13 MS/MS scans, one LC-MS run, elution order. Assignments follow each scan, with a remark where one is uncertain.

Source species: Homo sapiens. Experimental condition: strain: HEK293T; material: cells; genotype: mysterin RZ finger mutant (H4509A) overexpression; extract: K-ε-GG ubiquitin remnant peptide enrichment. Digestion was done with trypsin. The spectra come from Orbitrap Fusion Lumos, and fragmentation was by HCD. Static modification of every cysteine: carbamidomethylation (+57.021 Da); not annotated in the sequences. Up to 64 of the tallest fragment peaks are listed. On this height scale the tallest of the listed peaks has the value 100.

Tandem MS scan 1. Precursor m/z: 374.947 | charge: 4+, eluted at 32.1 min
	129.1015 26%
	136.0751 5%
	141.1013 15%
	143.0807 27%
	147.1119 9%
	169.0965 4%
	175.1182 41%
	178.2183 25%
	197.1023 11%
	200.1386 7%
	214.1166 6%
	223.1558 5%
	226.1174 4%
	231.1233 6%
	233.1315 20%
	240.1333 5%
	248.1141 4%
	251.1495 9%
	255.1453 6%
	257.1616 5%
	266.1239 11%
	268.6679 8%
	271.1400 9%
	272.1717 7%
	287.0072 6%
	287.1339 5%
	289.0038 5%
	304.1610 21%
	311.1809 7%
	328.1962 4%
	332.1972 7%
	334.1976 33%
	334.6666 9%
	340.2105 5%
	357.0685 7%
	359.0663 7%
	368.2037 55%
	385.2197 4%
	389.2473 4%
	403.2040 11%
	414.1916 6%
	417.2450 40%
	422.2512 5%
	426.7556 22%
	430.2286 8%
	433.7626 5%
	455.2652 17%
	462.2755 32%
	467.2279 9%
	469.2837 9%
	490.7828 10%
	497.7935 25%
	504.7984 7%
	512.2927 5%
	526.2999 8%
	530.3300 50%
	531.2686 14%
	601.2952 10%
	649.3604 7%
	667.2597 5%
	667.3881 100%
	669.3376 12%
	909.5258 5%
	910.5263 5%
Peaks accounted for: 175.1182 y1 +R, 272.1717 y2 +P, 531.2686 y4 +QM, 334.6666 y5++ +H, 467.2279 y8++ +AGH, 311.1809 b3 +GRP, 368.2037 b4 +G, 233.1315 b5++ +P, 255.1453 y2-NH3, 197.1023 b2-NH3, 340.2105 a4, 266.1239 internal-AGH
Sequence: GRPGPVAGHHQMPR (high, 99%)
Cleavages seen: 8 of 13 | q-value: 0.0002 | Measured neutral mass: 1495.759 Da | Order not fixed by the main ion series: G1-P3, A7-H9, Q11-M12

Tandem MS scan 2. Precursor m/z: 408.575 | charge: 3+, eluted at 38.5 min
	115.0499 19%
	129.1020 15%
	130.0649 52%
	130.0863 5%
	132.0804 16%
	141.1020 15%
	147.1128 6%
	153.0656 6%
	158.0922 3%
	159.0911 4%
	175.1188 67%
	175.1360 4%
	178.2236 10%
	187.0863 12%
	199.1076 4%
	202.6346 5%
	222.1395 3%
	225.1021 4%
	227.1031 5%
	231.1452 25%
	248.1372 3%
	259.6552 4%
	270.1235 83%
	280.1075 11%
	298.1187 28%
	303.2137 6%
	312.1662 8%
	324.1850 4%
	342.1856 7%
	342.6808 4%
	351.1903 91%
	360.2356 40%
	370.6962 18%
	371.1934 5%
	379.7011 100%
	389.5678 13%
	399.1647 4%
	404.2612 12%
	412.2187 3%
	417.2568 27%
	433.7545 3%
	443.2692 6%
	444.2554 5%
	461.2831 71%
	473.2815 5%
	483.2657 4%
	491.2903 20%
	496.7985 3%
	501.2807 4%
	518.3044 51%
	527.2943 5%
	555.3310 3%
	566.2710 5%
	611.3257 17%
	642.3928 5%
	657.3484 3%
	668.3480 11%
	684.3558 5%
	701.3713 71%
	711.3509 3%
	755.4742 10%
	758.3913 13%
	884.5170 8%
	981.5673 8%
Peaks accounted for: 147.1128 y1 +K, 642.3928 y5, 755.4742 y6 +L, 884.5170 y7 +E, 981.5673 y8 +P, 491.2903 y8++, 129.1020 y1-H2O, 130.0863 y1-NH3, 433.7545 y7-H2O++
Sequence: K(+114.04)PELERPIK (fairly high, 90%)
Cleavages seen: 5 of 8 | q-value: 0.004 | Measured neutral mass: 1222.703 Da | Order not fixed by the main ion series: E5-I8

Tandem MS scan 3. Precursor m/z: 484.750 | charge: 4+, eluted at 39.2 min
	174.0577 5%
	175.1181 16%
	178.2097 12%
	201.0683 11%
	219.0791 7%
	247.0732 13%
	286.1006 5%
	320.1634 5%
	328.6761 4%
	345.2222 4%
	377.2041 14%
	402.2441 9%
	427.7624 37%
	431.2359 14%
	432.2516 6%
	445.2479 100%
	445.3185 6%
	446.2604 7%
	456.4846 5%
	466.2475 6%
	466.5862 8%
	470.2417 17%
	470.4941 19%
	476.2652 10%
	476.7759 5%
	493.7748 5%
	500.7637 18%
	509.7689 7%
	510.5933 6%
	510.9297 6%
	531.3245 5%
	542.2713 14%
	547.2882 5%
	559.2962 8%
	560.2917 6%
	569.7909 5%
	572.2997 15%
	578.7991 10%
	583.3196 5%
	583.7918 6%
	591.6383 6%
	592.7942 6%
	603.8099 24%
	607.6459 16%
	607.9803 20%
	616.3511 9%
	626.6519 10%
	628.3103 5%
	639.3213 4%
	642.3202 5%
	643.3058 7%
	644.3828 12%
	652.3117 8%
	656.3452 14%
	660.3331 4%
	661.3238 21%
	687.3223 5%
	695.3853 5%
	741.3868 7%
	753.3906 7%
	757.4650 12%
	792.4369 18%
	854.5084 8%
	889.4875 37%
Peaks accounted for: 175.1181 y1 +R, 559.2962 b5, 656.3452 b6 +P, 328.6761 b6++, 753.3906 b7 +P, 377.2041 b7++, 583.7918 y11-NH3++, 542.2713 b5-NH3, 639.3213 b6-NH3, 320.1634 b6-NH3++
Sequence: FEPGKPPGDTHGQVGTRR (low, 60%)
Measured neutral mass: 1934.971 Da

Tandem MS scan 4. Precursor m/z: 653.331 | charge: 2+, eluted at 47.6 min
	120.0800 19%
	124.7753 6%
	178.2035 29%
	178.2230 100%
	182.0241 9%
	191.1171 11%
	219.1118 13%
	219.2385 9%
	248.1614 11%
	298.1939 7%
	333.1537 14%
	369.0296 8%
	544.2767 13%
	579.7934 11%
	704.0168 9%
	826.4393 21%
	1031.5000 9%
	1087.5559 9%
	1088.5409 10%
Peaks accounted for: 1087.5559 y9, 544.2767 y9++, 219.1118 b2 +AF, 333.1537 b3 +N, 191.1171 a2, 120.0800 immonium F
Sequence: AFNSPK(+114.04)TGQNK (very low, 35%) / AFNSPKTGQNK(+114.04) (very low, 25%)
The doubt is over which residue is modified.
Measured neutral mass: 1304.647 Da

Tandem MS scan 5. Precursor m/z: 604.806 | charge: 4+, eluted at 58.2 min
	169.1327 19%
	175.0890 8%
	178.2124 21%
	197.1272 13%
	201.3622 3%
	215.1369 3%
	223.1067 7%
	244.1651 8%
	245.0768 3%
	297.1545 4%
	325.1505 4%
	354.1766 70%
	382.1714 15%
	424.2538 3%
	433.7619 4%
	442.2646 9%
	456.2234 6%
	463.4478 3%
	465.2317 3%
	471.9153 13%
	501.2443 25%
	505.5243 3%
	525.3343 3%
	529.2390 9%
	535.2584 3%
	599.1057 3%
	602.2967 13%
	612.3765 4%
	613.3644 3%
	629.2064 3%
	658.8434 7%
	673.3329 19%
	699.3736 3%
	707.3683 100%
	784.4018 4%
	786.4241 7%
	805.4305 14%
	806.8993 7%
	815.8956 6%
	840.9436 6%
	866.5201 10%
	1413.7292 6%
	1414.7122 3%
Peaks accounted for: 244.1651 y2 +PK, 442.2646 y4 +PT, 602.2967 y5 +C, 673.3329 y6 +A, 612.3765 b5, 786.4241 b7 +SS, 1414.7122 b12, 815.8956 b14++ +SE, 424.2538 y4-H2O, 806.8993 b14-H2O++
Sequence: KLQELSSK(+114.04)ADEASELACPTPK (low, 50%) / K(+114.04)LQELSSKADEASELACPTPK (low, 40%)
The doubt is over which residue is modified.
Measured neutral mass: 2415.195 Da

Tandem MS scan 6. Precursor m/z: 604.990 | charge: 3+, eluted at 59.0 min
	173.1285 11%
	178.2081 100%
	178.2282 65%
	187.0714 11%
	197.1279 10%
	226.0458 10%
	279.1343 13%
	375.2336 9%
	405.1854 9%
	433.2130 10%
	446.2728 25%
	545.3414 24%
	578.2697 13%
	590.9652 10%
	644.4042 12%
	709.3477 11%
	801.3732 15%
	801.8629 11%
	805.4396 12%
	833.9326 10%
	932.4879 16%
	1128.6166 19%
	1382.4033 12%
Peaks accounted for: 375.2336 y3 +SLR, 446.2728 y4 +A, 545.3414 y5 +V, 932.4879 y8 +CNL, 1128.6166 y10 +PV, 578.2697 b9++
Sequence: FGK(+114.04)THPVCNLVASLR (fairly high, 90%)
Cleavages seen: 6 of 14 | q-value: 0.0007 | Measured neutral mass: 1811.948 Da | Order not fixed by the main ion series: F1-H5, P6-V7, C8-N9, S13-R15

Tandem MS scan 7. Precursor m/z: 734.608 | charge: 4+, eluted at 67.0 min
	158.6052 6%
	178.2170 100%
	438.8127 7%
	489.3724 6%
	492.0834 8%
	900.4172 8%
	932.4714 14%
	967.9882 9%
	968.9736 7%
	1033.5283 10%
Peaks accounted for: 932.4714 y6, 1033.5283 y7 +T, 967.9882 y15++, 900.4172 b7
Sequence: ELRDEEQTAESIKNQMTVK(+114.04)EWEK (low, 45%) / ELRDEEQTAESIK(+114.04)NQMTVKEWEK (very low, 10%)
The doubt is over which residue is modified.
Measured neutral mass: 2934.403 Da

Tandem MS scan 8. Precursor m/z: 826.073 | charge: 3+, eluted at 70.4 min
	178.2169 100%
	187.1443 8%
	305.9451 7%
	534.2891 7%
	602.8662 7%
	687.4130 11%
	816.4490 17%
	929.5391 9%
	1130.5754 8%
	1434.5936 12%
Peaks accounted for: 687.4130 y5, 816.4490 y6 +E, 929.5391 y7 +L, 1434.5936 b13
Sequence: GATELTHEDYMEGILEVQAK(+114.04)K (low, 55%)
Measured neutral mass: 2475.197 Da

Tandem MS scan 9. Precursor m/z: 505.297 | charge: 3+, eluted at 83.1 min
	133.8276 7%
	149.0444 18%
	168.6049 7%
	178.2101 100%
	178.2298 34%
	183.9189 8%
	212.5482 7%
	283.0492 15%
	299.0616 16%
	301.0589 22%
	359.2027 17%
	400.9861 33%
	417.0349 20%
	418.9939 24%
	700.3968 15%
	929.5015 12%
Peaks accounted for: 359.2027 y3 +PSR, 700.3968 y6 +DIL, 929.5015 b7
Sequence: K(+114.04)TMLLLDILPSR (fairly high, 90%)
Cleavages seen: 3 of 11 | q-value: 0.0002 | Measured neutral mass: 1512.869 Da | Order not fixed by the main ion series: K1-L6, P10-R12

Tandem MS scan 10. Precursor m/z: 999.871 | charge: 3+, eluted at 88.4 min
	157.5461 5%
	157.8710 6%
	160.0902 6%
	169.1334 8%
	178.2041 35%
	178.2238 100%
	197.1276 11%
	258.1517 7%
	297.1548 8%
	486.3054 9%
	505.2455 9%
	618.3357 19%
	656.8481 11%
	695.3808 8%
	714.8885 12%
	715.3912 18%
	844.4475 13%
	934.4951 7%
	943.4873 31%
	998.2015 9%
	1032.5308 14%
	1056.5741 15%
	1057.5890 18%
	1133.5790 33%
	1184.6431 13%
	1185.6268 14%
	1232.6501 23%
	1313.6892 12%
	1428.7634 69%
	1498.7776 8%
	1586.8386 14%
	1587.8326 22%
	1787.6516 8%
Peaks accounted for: 486.3054 y3 +K(+114.04)PK, 844.4475 y6 +TQE, 1032.5308 y8 +ST, 1133.5790 y9 +T, 1232.6501 y10 +V, 1428.7634 y12 +PV, 714.8885 y12++, 1586.8386 y14 +SA, 618.3357 b5, 715.3912 b6 +P, 943.4873 b8 +EV, 1056.5741 b9 +I, 1184.6431 b10 +Q, 1498.7776 b13 +QVS, 1313.6892 y11-H2O, 169.1334 internal-PV-CO, 197.1276 internal-PV, 505.2455 internal-PMLY, 1587.8326 y14 iso1
Sequence: LPMLYPEVIQQVSAPVVTSTTQEK(+114.04)PK (fairly high, 95%)
Cleavages seen: 13 of 25 | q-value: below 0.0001 | Measured neutral mass: 2996.591 Da | Order not fixed by the main ion series: L1-Y5, E7-V8, Q11-V12, P15-V16, S19-T20, T21-E23, K24-K26

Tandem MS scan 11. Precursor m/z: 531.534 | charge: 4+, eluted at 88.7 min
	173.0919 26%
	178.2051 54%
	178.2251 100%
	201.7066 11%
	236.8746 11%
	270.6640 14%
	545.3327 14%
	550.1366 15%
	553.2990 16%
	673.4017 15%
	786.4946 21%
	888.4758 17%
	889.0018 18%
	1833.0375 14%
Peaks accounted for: 545.3327 y4, 673.4017 y5 +Q, 786.4946 y6 +L, 888.4758 y14++, 173.0919 a2
Sequence: AEFGDFDIK(+114.04)TVLQEIKR (fairly high, 90%)
Cleavages seen: 4 of 16 | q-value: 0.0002 | Measured neutral mass: 2122.107 Da | Order not fixed by the main ion series: A1-F3, G4-V11, E14-R17

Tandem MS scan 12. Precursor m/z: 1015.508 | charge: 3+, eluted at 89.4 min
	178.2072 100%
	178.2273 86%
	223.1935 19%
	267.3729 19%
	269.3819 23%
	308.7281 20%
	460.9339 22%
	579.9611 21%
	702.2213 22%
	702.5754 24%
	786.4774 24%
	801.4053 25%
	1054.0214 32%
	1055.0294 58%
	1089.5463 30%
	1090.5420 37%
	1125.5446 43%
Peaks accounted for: 801.4053 y6, 1054.0214 y17++, 1089.5463 y18++ +A
Sequence: FMQTFVLAPEGSVANK(+114.04)FYVHNDIFR (low, 60%)
Measured neutral mass: 3043.502 Da

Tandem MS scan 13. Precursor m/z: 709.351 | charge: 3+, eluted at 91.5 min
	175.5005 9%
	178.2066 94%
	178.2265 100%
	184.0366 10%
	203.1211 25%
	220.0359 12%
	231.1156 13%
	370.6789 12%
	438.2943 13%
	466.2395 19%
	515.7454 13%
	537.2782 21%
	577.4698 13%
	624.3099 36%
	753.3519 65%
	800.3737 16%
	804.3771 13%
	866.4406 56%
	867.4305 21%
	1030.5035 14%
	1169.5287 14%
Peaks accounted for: 466.2395 y4, 537.2782 y5 +A, 624.3099 y6 +S, 753.3519 y7 +E, 866.4406 y8 +L, 231.1156 b2 +MV, 203.1211 a2
Sequence: MVTK(+114.04)NDVMNLLESAGFSR (fairly high, 90%)
Cleavages seen: 6 of 17 | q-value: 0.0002 | Measured neutral mass: 2125.031 Da | Order not fixed by the main ion series: M1-V2, T3-L10, G15-R18